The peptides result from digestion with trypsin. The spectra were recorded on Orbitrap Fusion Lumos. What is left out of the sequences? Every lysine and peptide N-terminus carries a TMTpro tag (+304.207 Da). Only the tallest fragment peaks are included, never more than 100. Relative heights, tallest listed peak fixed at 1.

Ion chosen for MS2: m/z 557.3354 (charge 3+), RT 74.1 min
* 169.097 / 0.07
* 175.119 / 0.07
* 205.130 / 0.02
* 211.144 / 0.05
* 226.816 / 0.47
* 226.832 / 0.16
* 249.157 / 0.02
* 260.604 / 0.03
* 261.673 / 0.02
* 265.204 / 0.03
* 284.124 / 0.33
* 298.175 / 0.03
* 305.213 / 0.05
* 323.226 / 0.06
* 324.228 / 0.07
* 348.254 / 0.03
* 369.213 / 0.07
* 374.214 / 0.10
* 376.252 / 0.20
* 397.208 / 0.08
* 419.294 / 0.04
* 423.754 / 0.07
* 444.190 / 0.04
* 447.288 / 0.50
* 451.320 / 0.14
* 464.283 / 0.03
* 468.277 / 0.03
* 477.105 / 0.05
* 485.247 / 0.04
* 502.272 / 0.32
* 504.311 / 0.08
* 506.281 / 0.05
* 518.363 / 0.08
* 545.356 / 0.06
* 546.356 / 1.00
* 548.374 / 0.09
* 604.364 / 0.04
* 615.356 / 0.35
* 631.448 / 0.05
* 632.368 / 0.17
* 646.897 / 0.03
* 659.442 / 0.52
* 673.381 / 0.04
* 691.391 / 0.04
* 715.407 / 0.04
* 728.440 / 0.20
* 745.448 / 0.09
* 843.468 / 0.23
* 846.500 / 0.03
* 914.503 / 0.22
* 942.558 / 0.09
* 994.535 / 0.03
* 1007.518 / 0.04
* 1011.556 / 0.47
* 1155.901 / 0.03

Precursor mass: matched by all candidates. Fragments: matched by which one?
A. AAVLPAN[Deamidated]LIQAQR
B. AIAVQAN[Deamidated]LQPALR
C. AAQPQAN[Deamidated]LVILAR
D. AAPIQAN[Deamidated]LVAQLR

Option A. Matched b and y ions per candidate: 14 for A, 5 for B, 3 for C and 3 for D.

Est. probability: 0.99
Identified fragments:
* 546.356 = b3
* 659.442 = b4
* 447.288 = b2
* 1011.556 = y9
* 615.356 = y5
* 284.124 = internal PAN[Deamidated]
* 502.272 = y4
* 843.468 = y7
* 914.503 = y8
* 376.252 = b1
* 728.440 = y6
* 374.214 = y3
* 942.558 = b7
* 518.363 = a3
* 397.208 = internal LPAN[Deamidated]
* 169.097 = internal PA
* 175.119 = y1
* 211.144 = internal LP
* 305.213 = whole tag
* 506.281 = y9++
* 631.448 = a4
* 485.247 = y4-NH3
* 419.294 = a2
* 348.254 = a1
* 994.535 = y9-NH3